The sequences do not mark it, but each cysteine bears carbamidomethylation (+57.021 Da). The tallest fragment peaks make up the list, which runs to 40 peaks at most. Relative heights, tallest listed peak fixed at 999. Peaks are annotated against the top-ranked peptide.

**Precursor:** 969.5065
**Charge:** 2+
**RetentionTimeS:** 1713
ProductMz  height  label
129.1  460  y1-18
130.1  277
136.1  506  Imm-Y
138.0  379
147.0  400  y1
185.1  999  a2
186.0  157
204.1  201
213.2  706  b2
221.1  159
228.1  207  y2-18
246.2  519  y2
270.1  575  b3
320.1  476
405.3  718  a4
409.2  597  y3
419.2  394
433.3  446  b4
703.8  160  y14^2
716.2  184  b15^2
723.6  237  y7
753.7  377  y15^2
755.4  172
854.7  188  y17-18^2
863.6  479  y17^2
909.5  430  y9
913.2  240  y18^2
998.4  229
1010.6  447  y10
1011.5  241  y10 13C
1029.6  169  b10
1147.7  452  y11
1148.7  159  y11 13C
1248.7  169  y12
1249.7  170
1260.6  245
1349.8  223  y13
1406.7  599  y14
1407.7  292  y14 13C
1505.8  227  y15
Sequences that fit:
  IVGYVGTTHTGEASGVYVK [0.99]
PTMs: none | Formula: C87H136N22O28 | Calculated mass: 1936.9894 Da | Bond coverage: 15 of 18 | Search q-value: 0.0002 | Source protein: InaD-like protein (PATJ, A0A8D1S8L4) | Location: 381-399 | Observed mass: 1936.998 Da | Order not fixed by the main ion series: G11-E12, A13-G15

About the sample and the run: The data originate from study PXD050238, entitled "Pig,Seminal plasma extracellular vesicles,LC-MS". The sample comes from Sus scrofa domesticus. Sample conditions: strain: Yorkshire; material: seminal plasma extracellular vesicles; extract: ultracentrifugation-isolated vesicles, urea lysis, FASP trypsin digest. The sample was digested using trypsin. The peptide ions were fragmented by HCD; the mass spectrometer was Orbitrap Fusion. Fragments were measured at unit resolution, so match them within 0.5 m/z.